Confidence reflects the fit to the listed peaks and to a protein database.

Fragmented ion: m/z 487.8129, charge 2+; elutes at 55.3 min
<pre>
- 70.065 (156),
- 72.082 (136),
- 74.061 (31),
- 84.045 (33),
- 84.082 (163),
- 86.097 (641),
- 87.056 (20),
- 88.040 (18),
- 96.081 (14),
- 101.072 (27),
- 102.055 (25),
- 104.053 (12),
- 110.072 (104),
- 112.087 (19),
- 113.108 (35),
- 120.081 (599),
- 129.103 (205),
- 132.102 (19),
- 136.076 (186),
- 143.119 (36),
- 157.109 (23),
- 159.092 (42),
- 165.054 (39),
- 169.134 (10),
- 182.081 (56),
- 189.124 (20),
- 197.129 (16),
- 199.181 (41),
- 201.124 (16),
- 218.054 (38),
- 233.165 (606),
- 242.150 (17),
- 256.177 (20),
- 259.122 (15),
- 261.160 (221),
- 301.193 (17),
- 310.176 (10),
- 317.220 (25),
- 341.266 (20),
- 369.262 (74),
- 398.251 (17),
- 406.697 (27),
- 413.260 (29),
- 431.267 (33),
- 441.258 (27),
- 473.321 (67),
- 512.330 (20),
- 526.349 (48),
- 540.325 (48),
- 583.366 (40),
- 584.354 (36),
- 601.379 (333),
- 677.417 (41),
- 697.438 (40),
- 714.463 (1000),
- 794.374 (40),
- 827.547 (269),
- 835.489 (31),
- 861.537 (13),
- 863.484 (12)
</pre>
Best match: FLLQRKGL (confidence 90%); alternatively IFLQRVKA (confidence 5%)
The fragments do not clearly separate these candidates.
PTMs: none
Chemical formula: C46H79N13O10
Monoisotopic mass: 973.6073 Da
Precursor error: +4.1 ppm
Bond coverage: 7 of 7
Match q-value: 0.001
Observed mass: 973.611 Da
Residues whose order the peaks leave open: none
Fragment annotation, assuming the first:
* 84.045 = immonium Q-NH3
* 84.082 = immonium K-NH3
* 86.097 = immonium L/I
* 101.072 = immonium Q
* 112.087 = immonium R-NH3
* 120.081 = immonium F
* 132.102 = y_1
* 189.124 = y_2
* 233.165 = a_2
* 242.150 = int(LQ)
* 261.160 = b_2
* 301.193 = y_5++
* 317.220 = y_3
* 398.251 = int(LQR)
* 413.260 = b_7-H2O++
* 473.321 = y_4
* 526.349 = int(LQRK)
* 584.354 = y_5-NH3
* 601.379 = y_5
* 697.438 = y_6-NH3
* 714.463 = y_6
* 827.547 = y_7

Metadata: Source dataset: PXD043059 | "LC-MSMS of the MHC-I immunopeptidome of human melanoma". The sample derives from Homo sapiens. Conditions of this sample: extract: MHC class I immunoprecipitated peptides. The peptides were analyzed without enzymatic digestion. Acquired on orbitrap.